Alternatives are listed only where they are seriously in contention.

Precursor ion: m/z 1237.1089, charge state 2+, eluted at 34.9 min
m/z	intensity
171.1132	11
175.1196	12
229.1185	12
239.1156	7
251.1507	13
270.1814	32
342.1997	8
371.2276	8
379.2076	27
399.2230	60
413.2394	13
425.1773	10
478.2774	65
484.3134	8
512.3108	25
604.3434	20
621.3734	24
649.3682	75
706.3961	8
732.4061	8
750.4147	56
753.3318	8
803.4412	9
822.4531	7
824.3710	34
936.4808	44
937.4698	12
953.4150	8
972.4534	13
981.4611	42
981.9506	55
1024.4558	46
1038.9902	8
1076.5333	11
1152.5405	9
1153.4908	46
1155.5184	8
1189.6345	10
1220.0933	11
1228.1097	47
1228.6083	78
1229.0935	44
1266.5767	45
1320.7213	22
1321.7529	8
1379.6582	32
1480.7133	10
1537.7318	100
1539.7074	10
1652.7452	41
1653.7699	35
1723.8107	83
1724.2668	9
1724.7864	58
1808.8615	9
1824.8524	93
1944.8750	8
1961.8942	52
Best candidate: AVVELHTADGTLIEAEAC(+57.02)DVGFR
Estimated confidence: very high
Mods: carbamidomethylation on C18
Error: +3.1 ppm
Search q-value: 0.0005
Protein: Beta-galactosidase (lacZ, P00722)
Measured neutral mass: 2472.203 Da
Annotated peaks: 171.1132 b2; 175.1196 y1; 229.1185 int. VE; 239.1156 int. HT; 251.1507 int. LH; 270.1814 b3; 342.1997 int. VEL; 371.2276 a4; 379.2076 y3; 399.2230 b4; 425.1773 int. HTAD; 478.2774 y4; 484.3134 a5; 512.3108 b5; 621.3734 a6; 649.3682 b6; 732.4061 b7-H2O; 750.4147 b7; 753.3318 y6; 803.4412 b8-H2O; 824.3710 y7; 936.4808 b9; 953.4150 y8; 972.4534 y18-H2O^2; 981.4611 y18^2; 1024.4558 y9; 1038.9902 b20-H2O^2; 1076.5333 b21^2; 1153.4908 y10; 1189.6345 b12-H2O; 1228.1097 prec-H2O^2; 1228.6083 prec-NH3^2; 1266.5767 y11; 1320.7213 b13; 1379.6582 y12; 1480.7133 y13; 1537.7318 y14; 1652.7452 y15; 1723.8107 y16; 1824.8524 y17; 1944.8750 y18-NH3; 1961.8942 y18

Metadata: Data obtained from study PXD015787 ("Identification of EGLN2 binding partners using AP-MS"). Biological source: Homo sapiens. The study seeks substrates of the prolyl hydroxylase EglN2 in triple negative breast cancer by trapping enzyme-substrate complexes with DMOG (plus hypoxia) treatment. GST-control or GST-EglN2 pull-downs from HIF-1α-depleted breast cancer cells, under normoxia or hypoxia + DMOG, were analysed by LC-MS/MS to find binding partners. The sample: material: cell lysate GST pull-down; extract: GST affinity purification, tryptic peptides. Digest: trypsin. Spectra were recorded on Q Exactive using HCD fragmentation.